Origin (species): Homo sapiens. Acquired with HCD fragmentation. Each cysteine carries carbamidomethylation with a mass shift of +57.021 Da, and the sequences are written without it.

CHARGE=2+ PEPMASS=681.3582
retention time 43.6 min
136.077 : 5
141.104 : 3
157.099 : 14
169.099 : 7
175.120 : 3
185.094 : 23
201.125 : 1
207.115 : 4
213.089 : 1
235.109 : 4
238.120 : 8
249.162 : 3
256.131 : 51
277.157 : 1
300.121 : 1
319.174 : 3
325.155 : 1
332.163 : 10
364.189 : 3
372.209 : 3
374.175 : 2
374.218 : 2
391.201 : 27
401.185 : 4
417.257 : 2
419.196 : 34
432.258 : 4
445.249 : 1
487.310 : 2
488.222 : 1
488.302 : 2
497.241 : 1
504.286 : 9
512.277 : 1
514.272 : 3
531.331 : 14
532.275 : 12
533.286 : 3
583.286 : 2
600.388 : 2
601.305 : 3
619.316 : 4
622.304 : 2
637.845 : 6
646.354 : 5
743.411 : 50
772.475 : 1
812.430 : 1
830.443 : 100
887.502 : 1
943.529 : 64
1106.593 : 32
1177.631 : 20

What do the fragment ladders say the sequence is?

The uncharged mass of the precursor at m/z 681.3582 (2+) is 1360.702 Da.

y series, C-terminal residue first, counted from water plus a proton (19.018):
y1 175.120: +156.102 = R
y3 319.174: +144.054 = a gap that may be G + S (this step gives no order)
y4 432.258: +113.084 = L/I
y5 531.331: +99.073 = V
y6 646.354: +115.023 = D
y7 743.411: +97.057 = P
y8 830.443: +87.032 = S
y9 943.529: +113.086 = L/I
y10 1106.593: +163.064 = Y
y11 1177.631: +71.038 = A
Mass difference, last y ion to MH+: 184.08 = a gap that may be P + S (this step gives no order)

Beginning at a proton (1.007), read the b ions from the N-terminus:
b2 185.094: +184.087 = a gap that may be P + S (this step gives no order)
b3 256.131: +71.037 = A
b4 419.196: +163.065 = Y
b5 532.275: +113.079 = L/I
b6 619.316: +87.041 = S

Sequence with mass gaps: [184.087 Da]AYLSPDVL[144.054 Da]R. L stands for leucine or isoleucine, which have the same mass.

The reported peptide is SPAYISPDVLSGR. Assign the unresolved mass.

- SP: calculated 184.085, observed 184.087
- SG: calculated 144.053, observed 144.054
The whole peptide comes to 1360.699 Da, against 1360.702 measured.

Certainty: secure
Assignments:
- y(1), 175.120
- y(3), 319.174
- y(4), 432.258
- y(5), 531.331
- y(6), 646.354
- y(7), 743.411
- y(7)++, 372.209
- y(8), 830.443
- y(9), 943.529
- y(10), 1106.593
- y(11), 1177.631
- y(12)++, 637.845
- b(2), 185.094
- b(3), 256.131
- b(4), 419.196
- b(5), 532.275
- b(6), 619.316
- y(8)-H2O, 812.430
- b(3)-H2O, 238.120
- b(4)-H2O, 401.185
- b(5)-H2O, 514.272
- b(6)-H2O, 601.305
- a(2), 157.099
- a(4), 391.201
- a(5), 504.286
- internal PA-CO, 141.104
- internal PA, 169.099
- internal IS, 201.125
- internal AY-CO, 207.115
- internal PD, 213.089
- internal AY, 235.109
- internal YI-CO, 249.162
- internal YI, 277.157
- internal SPD, 300.121
- internal PAY, 332.163
- internal YIS, 364.189
- internal PAYI, 445.249
- internal PDVLS, 512.277
- immonium Y, 136.077